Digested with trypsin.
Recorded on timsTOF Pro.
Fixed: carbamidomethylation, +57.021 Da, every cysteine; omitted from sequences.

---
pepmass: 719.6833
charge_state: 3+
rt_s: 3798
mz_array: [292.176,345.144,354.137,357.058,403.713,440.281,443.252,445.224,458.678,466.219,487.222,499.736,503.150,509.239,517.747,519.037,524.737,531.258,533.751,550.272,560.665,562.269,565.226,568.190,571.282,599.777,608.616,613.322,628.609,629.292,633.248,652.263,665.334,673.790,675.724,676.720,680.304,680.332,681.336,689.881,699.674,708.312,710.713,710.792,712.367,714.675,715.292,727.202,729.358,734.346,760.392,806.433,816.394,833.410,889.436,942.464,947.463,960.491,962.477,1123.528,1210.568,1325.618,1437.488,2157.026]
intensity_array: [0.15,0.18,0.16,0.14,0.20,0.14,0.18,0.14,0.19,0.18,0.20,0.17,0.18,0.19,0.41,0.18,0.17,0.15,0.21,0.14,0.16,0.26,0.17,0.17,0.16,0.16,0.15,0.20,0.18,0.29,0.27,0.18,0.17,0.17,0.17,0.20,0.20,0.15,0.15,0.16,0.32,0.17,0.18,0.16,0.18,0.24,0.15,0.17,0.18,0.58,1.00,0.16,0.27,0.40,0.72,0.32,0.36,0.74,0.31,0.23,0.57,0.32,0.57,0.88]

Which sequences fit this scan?
DKNVNYVNSYAEFIESHK
Probability correct: 99%

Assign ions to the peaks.
y5 = 613.322 | y6 = 760.392 | y7 = 889.436 | y7^2+ = 445.224 | y8 = 960.491 | y9 = 1123.528 | y9^2+ = 562.269 | y10 = 1210.568 | y17^3+ = 681.336 | b5 = 571.282 | b6 = 734.346 | b7 = 833.410 | b8 = 947.463 | b9^2+ = 517.747 | y8-H2O = 942.464 | b7-NH3 = 816.394 | b9-NH3^2+ = 509.239 | parent = 2157.026 | internal ESH = 354.137